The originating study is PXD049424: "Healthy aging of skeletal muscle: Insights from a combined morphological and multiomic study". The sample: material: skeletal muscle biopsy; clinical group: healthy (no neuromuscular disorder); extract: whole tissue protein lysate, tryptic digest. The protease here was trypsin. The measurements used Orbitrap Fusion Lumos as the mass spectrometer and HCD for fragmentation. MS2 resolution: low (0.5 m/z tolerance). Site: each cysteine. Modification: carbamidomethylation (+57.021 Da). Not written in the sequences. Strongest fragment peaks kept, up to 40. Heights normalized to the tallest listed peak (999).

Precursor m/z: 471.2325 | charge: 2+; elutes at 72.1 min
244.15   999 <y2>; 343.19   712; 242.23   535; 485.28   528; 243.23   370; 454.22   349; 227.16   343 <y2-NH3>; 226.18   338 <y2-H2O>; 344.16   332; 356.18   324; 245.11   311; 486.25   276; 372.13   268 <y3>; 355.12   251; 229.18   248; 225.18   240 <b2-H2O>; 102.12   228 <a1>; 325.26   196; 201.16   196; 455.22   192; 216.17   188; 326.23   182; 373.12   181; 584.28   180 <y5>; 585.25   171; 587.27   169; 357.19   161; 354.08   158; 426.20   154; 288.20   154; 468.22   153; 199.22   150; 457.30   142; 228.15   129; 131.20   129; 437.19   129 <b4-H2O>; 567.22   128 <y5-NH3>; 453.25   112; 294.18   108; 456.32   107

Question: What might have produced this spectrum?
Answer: EIDPDQPK
P(correct): 0.98

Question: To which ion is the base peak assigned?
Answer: The peak at m/z 244.15 is assigned to y2, which represents the last 2 residues (PK), charge 1+.